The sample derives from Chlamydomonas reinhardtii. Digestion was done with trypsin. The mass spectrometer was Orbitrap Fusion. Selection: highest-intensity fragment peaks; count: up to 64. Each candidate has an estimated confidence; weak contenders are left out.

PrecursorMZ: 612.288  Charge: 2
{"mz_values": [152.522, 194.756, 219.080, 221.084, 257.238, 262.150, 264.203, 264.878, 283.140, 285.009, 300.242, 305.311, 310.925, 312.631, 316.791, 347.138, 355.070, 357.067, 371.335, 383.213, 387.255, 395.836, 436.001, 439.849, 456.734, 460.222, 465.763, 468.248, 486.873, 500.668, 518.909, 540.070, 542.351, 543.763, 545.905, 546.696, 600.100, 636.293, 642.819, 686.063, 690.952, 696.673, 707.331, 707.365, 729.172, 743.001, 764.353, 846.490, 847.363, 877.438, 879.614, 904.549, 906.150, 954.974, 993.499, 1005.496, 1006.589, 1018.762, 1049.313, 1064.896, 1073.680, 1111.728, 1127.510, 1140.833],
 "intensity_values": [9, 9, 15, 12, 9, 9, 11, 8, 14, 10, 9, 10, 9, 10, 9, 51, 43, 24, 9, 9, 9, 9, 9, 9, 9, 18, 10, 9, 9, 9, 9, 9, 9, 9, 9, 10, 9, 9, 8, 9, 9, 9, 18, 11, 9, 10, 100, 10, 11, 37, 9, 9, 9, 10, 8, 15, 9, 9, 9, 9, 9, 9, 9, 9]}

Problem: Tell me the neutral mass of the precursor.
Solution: Mass (neutral) 1222.561 Da, computed as (m/z − 1.00728) × 2.

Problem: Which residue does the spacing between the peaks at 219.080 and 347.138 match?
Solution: The peaks are 128.058 apart, matching glutamine (Q) with residue mass 128.059.

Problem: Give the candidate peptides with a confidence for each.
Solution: M(ox)AQIGASSAESR
Certainty: high

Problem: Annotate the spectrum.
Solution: 764.353 y8 | 347.138 b3 | 877.438 y9 | 460.222 b4 | 707.331 y7 | 1005.496 y10 | 219.080 b2 | 283.140 b3-CH4SO | 262.150 y2 | 636.293 y6

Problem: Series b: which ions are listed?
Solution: b2, b3 and b4.

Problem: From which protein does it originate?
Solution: ABC transporter domain-containing protein (CHLRE_01g034950v5, A0A2K3E754), residues 306 to 317.

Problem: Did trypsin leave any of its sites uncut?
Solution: Zero missed sites.